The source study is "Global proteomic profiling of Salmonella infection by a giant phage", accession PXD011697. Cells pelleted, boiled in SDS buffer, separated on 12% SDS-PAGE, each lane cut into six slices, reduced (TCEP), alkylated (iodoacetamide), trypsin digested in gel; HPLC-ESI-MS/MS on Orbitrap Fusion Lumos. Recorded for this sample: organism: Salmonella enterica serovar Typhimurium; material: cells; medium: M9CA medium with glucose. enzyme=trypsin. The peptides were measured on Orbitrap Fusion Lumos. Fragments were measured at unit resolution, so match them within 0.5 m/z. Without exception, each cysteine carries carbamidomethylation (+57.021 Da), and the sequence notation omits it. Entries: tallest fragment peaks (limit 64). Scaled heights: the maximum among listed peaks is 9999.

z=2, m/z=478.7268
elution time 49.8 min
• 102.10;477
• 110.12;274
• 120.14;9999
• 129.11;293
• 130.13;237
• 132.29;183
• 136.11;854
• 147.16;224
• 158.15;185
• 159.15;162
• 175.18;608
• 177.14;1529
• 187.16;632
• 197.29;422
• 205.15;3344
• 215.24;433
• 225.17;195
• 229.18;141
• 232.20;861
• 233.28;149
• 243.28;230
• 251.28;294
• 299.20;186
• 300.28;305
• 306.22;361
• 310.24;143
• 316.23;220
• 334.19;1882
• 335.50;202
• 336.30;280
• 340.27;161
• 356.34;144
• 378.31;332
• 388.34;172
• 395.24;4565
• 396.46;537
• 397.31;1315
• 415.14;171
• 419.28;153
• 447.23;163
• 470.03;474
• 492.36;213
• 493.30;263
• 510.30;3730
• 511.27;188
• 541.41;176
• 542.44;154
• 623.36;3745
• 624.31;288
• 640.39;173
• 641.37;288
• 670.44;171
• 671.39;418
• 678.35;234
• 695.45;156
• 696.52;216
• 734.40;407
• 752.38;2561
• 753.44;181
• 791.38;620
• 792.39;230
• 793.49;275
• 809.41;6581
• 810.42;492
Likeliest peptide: FGELDYGR
Estimated probability: 0.99
Other candidates: none close
Modified residues: none; Molecular formula: C43H61N11O14; Calculated monoisotopic mass: 955.4399 Da; Bonds covered: 7 of 7; Neutral mass: 955.439 Da; Residues the ladder does not order: none
What each peak is: 809.41: y7, 395.24: y3, 623.36: y5, 510.30: y4, 205.15: b2, 752.38: y6, 334.19: b3, 177.14: a2, 232.20: y2, 136.11: immonium Y, 187.16: b2-H2O, 791.38: y7-H2O, 175.18: y1, 810.42: y7 13C, 215.24: y2-NH3, 734.40: y6-H2O, 306.22: a3, 378.31: y3-NH3, 624.31: y5 13C, 493.30: y4-NH3, 316.23: b3-H2O, 492.36: y4-H2O, 511.27: y4 13C, 753.44: y6 13C, 447.23: b4